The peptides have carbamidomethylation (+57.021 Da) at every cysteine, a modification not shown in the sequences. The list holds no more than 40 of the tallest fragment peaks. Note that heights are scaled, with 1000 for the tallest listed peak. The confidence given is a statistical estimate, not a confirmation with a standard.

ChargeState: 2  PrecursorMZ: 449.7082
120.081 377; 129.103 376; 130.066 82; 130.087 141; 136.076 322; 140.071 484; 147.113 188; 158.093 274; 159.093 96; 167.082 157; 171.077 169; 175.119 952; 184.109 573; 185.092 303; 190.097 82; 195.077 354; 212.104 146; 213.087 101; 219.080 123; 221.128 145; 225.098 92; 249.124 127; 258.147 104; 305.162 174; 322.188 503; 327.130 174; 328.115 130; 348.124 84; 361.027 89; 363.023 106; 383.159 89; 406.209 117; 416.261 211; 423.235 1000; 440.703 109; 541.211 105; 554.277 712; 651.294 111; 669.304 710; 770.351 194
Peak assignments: 120.081 imm F, 158.093 y1-NH3, 175.119 y1, 212.104 b2-H2O, 213.087 b2-NH3, 221.128 internal TF-CO, 249.124 internal TF, 305.162 y2-NH3, 322.188 y2, 327.130 b3-H2O, 328.115 b3-NH3, 348.124 internal TDM, 406.209 y3-NH3, 423.235 y3, 440.703 p-H2O^2+, 554.277 y4, 651.294 y5-H2O, 669.304 y5, 770.351 y6
Possible identities:
  QTDMTFR (near certain, 99%)
Molecular formula: C37H59N11O13S; Error: +0.4 ppm; Matched intensity: 59%; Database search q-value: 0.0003; Organism: Homo sapiens; Observed mass: 897.402 Da; Cleavage: one end was not made by the enzyme; Residues whose order the peaks leave open: none

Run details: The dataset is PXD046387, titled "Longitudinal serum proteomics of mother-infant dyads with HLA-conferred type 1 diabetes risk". The sample comes from Homo sapiens. The protease here was trypsin. Spectra from Q Exactive HF, fragmentation method HCD.